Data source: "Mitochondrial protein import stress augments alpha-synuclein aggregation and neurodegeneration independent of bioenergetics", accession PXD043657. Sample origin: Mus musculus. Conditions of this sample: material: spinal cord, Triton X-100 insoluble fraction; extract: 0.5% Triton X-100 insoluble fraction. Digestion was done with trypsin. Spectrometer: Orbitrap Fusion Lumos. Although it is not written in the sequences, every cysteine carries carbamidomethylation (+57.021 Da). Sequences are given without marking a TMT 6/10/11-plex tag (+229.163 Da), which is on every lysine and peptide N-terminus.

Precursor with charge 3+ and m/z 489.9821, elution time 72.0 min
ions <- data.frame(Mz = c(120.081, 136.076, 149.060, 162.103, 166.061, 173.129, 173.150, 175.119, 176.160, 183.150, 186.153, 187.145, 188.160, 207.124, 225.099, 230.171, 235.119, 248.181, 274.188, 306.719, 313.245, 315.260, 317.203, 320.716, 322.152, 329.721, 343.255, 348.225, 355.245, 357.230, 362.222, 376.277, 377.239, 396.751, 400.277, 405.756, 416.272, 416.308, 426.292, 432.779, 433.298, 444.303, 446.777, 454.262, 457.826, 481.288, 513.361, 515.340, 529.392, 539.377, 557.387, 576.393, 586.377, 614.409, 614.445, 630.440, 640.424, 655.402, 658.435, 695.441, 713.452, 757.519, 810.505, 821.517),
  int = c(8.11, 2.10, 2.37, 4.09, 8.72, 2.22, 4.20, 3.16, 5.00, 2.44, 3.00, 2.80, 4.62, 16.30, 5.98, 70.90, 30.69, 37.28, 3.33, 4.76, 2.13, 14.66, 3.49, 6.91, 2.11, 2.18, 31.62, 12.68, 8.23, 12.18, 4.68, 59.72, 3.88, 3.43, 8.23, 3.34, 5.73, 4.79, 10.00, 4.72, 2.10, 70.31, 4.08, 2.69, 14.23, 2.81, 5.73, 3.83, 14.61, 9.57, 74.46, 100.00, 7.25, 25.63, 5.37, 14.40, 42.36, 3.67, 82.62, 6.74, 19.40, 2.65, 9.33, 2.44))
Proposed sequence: LTLTPHSLK (confidence 99%)
Mods: only the fixed ones; Formula: C62[13C]8H120N14[15N]2O17; Intensity explained: 76%; Backbone bonds with an ion: 7 of 8; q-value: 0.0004; Protein: Synaptosomal-associated protein 47 (Snap47, Q8R570); Species: Mus musculus; Precursor neutral mass: 1466.924 Da; Stretches of unproven order: S7-L8
Fragment matches: 207.124 [internal PH-CO], 225.099 [internal HS], 230.171 [intact tag], 235.119 [internal PH], 315.260 [a1], 322.152 [internal PHS], 343.255 [b1], 348.225 [y4-H2O(2+)], 357.230 [y4(2+)], 376.277 [y1], 396.751 [y5-H2O(2+)], 405.756 [y5(2+)], 416.308 [a2], 426.292 [b2-H2O], 444.303 [b2], 446.777 [b6(2+)], 481.288 [b7-H2O(2+)], 529.392 [a3], 539.377 [b3-H2O], 557.387 [b3], 576.393 [y3], 630.440 [a4], 640.424 [b4-H2O], 658.435 [b4], 695.441 [y4-H2O], 713.452 [y4], 810.505 [y5]